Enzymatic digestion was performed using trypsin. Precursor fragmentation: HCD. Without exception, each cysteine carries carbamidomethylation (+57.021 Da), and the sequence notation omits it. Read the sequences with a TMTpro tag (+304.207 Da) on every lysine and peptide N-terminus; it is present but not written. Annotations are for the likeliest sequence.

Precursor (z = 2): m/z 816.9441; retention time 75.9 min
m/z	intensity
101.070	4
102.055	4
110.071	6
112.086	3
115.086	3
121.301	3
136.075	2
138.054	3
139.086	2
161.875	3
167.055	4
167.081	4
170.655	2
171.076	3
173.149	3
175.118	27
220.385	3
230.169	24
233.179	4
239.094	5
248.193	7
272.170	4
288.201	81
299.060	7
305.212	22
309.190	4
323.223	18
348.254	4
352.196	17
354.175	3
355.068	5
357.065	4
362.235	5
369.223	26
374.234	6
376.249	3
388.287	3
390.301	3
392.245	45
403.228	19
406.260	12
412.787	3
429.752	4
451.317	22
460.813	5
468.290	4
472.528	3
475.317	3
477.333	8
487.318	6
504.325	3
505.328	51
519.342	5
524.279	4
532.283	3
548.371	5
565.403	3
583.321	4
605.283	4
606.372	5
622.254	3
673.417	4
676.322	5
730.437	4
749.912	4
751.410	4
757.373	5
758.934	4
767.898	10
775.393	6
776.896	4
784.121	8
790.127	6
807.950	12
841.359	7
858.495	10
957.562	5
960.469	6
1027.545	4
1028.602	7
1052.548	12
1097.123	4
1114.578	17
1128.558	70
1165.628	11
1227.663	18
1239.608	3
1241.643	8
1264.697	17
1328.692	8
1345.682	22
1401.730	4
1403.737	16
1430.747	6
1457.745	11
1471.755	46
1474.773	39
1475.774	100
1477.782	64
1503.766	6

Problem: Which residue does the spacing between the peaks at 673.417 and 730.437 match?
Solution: They sit 57.020 apart, and that matches glycine (G) (residue mass 57.021).

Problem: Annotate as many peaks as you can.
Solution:
m/z 175.12: y1
m/z 288.20: y2
m/z 403.23: y3
m/z 605.28: y5
m/z 676.32: y6
m/z 775.39: y7
m/z 960.47: y9
m/z 1128.56: y11
m/z 1241.64: y12
m/z 392.25: b1
m/z 505.33: b2
m/z 673.42: b4
m/z 730.44: b5
m/z 858.50: b6
m/z 957.56: b7
m/z 1028.60: b8
m/z 1345.68: b11
m/z 757.37: y7-H2O
m/z 487.32: b2-H2O
m/z 477.33: a2
m/z 354.18: internal-PAGQ
m/z 524.28: internal-PAGQVA
m/z 101.07: imm Q
m/z 112.09: imm R-NH3
m/z 305.21: cleaved tag

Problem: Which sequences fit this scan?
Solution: SIPAGQVASDDLR
Conf.: 99%

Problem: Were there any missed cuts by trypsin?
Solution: Missed sites: 0.

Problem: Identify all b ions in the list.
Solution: b1, b2, b4, b5, b6, b7, b8 and b11.

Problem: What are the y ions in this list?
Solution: y1, y2, y3, y5, y6, y7, y9, y11 and y12.